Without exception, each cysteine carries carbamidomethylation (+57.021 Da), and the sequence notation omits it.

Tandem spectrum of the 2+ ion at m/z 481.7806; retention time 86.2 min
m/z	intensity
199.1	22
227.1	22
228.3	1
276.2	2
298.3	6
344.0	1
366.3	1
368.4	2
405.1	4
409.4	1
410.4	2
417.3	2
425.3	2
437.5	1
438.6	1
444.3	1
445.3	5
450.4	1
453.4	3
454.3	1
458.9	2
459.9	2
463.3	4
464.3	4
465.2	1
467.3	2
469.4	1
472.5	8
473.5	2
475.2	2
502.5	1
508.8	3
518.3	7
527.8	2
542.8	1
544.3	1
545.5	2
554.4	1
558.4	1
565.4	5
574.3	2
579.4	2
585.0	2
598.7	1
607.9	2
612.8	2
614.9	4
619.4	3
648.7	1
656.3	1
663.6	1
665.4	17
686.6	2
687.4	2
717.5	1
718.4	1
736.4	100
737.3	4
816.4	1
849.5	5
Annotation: 276.2 y2 +EK, 405.1 y3 +E, 518.3 y4 +L, 665.4 y5 +F, 736.4 y6 +A, 849.5 y7 +L, 227.1 b2 +LL, 298.3 b3 +A, 445.3 b4 +F, 687.4 b6 +LE, 199.1 a2, 737.3 y6 isotope
Rank 1: LLAFLEEK - almost certain
Modifications: none
Elemental formula: C46H75N9O13
Calculated monoisotopic mass: 961.5484 Da
Precursor error: -1.9 ppm
Explained intensity: 68%
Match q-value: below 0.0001
Protein match: Glycerophosphoryl diester phosphodiesterase (NWMN_1614, A0A0H3KH17)
Position in protein: 131-138
Organism: Staphylococcus aureus
Neutral mass: 961.547 Da
Residues the ladder does not order: E7-K8

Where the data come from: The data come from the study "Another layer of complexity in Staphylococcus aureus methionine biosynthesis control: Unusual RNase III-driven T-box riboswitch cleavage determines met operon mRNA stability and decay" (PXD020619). The sample derives from Staphylococcus aureus subsp. aureus str. Newman. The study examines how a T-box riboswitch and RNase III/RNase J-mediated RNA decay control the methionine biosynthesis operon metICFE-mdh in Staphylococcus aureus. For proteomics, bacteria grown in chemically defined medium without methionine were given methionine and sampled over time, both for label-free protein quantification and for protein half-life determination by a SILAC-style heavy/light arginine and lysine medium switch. Recorded for this sample: strain: Newman; material: cells; medium: chemically defined medium without methionine; treatment: methionine addition after methionine deprivation; dose: 10 mM methionine; time: 240 min after methionine addition; method: Orbitrap Elite, label-free. The peptides come from proteins digested with trypsin. MS2 fragmentation method: CID. Low-resolution MS/MS; allow 0.5 m/z on fragment masses.